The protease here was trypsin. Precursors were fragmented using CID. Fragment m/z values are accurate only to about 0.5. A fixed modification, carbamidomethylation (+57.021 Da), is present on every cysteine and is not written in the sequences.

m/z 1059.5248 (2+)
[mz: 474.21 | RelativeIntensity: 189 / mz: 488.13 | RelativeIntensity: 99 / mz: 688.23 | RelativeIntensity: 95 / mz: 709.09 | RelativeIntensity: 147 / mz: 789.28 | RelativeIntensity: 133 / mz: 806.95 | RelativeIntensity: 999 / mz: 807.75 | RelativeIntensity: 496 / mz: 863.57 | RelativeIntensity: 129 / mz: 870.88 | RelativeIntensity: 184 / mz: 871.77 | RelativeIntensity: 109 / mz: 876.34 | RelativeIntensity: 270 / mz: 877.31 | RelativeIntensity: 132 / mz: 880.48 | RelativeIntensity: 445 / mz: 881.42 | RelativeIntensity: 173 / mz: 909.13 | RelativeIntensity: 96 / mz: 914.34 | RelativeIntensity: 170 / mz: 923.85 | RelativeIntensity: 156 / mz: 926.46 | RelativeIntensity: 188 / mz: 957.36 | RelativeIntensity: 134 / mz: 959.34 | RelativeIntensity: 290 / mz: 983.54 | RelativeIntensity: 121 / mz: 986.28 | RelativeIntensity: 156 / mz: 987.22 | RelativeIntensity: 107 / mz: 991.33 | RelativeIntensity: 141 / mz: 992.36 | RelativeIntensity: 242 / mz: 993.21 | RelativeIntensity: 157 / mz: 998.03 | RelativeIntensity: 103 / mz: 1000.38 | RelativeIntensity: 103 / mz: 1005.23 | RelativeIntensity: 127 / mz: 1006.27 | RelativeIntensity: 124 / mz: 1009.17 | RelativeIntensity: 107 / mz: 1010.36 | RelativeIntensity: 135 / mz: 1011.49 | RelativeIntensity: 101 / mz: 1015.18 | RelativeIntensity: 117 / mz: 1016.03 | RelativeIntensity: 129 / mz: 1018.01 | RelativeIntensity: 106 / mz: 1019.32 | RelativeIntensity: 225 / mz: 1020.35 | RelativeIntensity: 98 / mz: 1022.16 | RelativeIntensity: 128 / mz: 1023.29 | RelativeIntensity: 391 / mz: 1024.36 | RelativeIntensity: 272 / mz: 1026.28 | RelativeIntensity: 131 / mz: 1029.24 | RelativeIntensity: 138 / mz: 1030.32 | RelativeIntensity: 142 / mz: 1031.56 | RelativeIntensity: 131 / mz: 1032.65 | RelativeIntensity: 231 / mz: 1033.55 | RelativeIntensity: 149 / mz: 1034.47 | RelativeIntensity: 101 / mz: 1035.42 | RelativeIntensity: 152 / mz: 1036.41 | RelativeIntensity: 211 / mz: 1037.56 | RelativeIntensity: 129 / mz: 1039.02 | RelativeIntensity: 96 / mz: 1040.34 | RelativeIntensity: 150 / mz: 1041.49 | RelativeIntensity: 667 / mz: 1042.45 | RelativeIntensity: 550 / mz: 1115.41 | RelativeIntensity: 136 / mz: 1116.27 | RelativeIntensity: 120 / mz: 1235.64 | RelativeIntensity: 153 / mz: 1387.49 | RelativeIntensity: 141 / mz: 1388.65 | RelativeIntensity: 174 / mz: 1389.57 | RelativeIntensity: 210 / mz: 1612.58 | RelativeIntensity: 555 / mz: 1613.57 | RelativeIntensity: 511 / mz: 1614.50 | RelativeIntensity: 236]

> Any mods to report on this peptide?
No, none.

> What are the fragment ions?
806.95: y14 2+; 1612.58: y14; 1613.57: y14 iso1; 880.48: y15 2+; 1023.29: y9; 959.34: y17 2+; 1024.36: y9 iso1; 876.34: y8; 474.21: y4; 923.85: y16 2+; 1387.49: y12; 789.28: y7; 877.31: y8 iso1; 1016.03: y18 2+; 488.13: b5-H2O; 688.23: y6

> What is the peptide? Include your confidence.
SLASFPQGCFFSTTIGELR
ID confidence: 99%
Next best: none in contention

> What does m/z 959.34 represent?
At m/z 959.34 the ion is y17 2+, which denotes the last 17 residues (ASFPQGCFFSTTIGELR), charge 2+.